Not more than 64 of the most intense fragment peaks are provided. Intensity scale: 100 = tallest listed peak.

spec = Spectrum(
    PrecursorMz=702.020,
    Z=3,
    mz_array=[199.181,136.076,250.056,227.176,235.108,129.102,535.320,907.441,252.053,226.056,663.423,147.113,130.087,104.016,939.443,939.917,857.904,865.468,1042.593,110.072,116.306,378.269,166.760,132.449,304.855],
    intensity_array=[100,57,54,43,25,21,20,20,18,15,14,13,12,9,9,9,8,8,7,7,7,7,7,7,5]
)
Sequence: ILYAMNDLGM[Oxidation]TSDKPYKK (confidence 0.50); ILYAM[Oxidation]NDLGMTSDKPYKK (confidence 0.35)
Protein match: DNA gyrase subunit A (gyrA, P05653)
Protein's organism: Bacillus subtilis
Measured neutral mass: 2103.038 Da
Peak labels, taking the likeliest candidate: {"147.113": "y1 +K", "535.320": "y4 +PYK", "663.423": "y5 +K", "865.468": "y7 +SD", "857.904": "y15²⁺", "939.443": "y16²⁺ +Y", "227.176": "b2 +IL", "129.102": "y1-H2O", "130.087": "y1-NH3", "907.441": "y16-CH4SO²⁺", "199.181": "a2", "235.108": "internal YA", "136.076": "immonium Y"}

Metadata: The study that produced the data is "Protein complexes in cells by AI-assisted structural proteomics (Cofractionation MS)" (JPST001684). Sample origin: Bacillus subtilis subsp. subtilis str. 168. Recorded for this sample: strain: 168. Proteolytic enzyme: trypsin. The instrument used was Q Exactive.